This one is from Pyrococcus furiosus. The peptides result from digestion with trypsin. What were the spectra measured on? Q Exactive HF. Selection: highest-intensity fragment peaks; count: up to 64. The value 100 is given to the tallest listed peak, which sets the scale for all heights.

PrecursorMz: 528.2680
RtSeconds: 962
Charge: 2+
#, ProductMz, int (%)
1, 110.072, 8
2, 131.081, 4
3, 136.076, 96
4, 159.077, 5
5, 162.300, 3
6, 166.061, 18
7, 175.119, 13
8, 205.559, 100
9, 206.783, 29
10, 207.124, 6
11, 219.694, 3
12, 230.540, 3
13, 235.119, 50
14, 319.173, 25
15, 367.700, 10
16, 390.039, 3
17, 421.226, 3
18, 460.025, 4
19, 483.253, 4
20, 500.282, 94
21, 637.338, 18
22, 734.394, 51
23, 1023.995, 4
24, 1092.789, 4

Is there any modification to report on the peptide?
No modifications to list.

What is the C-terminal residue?
Residue: arginine (R).

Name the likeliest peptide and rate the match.
TGYPHPVER (confidence 99%)

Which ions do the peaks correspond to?
110.072 is immonium H, 131.081 is a2, 136.076 is immonium Y, 159.077 is b2, 175.119 is y1, 207.124 is int PH-CO, 235.119 is int PH, 319.173 is y5²⁺, 367.700 is y6²⁺, 483.253 is y4-NH3, 500.282 is y4, 637.338 is y5, 734.394 is y6

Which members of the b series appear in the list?
b2.

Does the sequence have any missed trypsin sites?
No, none.

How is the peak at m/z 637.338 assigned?
m/z 637.338 is due to y5, that is, the last 5 residues (HPVER), charge 1+.